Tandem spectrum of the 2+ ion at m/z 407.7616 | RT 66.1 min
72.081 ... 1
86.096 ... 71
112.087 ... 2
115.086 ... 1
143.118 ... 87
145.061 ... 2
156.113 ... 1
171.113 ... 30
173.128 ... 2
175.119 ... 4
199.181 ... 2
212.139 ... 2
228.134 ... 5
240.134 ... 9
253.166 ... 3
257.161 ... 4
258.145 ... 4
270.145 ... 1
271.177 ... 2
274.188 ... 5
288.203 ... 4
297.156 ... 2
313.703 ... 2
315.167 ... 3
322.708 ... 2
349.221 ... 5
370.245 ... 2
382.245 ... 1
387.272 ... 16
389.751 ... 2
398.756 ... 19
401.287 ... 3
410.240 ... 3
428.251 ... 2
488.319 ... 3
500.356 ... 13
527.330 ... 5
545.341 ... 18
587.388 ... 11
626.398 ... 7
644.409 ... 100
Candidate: GLGSIIRV (prob. 99%)
Modifications: none; Elemental formula: C36H67N11O10; Precursor mass error: +1.7 ppm; Matched intensity: 88%; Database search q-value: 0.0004; Organism: Homo sapiens; Neutral mass: 813.509 Da; Residues the ladder does not order: G1-L2
Fragment ions:
72.081 imm(V)
86.096 imm(L/I)
112.087 imm(R-NH3)
143.118 a2
145.061 GS internal
171.113 b2
228.134 b3
240.134 LGS-H2O internal
257.161 y2-NH3
258.145 LGS internal
274.188 y2
297.156 b4-H2O
313.703 y6-H2O++
315.167 b4
322.708 y6++
349.221 b7++
370.245 y3-NH3
387.272 y3
398.756 precursor-H2O++
410.240 b5-H2O
428.251 b5
500.356 y4
587.388 y5
626.398 y6-H2O
644.409 y6

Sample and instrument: Sample: Homo sapiens. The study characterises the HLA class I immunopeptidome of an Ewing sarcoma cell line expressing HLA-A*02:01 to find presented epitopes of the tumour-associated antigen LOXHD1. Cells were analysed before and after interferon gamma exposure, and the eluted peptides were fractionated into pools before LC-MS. The sample: run type: fraction series; strain: SK-N-MC expressing HLA-A*02:01; material: cells; health: Ewing sarcoma; treatment: interferon gamma; dose: 100 IU/mL; time: 24 h; extract: HLA class I peptides (bb7.2 immunoprecipitation); fraction: 3. Measurement was carried out with no protease digestion. The peptide ions were fragmented by HCD; the mass spectrometer was Orbitrap Fusion.